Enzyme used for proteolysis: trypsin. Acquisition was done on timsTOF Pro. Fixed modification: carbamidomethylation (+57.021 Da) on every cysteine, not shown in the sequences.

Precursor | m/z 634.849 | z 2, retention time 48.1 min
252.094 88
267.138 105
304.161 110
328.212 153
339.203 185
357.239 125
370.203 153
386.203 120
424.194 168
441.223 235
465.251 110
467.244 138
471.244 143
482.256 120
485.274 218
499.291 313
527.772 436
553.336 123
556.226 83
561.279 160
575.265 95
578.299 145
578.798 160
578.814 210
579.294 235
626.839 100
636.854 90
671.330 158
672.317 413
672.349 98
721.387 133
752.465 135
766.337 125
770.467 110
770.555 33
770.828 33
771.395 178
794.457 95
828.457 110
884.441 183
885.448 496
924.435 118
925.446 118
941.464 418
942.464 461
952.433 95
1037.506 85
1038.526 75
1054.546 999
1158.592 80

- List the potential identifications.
  - LTIGNVVMHER (90%)

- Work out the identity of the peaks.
  304.16 -> y2; 441.22 -> y3; 671.33 -> y5; 884.44 -> y7; 941.46 -> y8; 1054.55 -> y9; 527.77 -> y9++; 578.30 -> y10++; 499.29 -> b5; 828.46 -> b8; 424.19 -> y3-NH3; 924.44 -> y8-NH3; 482.26 -> b5-NH3; 386.20 -> int TIGN; 467.24 -> int VVMH; 578.80 -> y10++ 13C; 925.45 -> y8-NH3 13C; 942.46 -> y8 13C

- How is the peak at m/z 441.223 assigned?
  The peak at m/z 441.223 is y3: the last 3 residues (HER), charge 1+.

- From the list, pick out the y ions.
  y2, y3, y5, y7, y8, y9 and y10.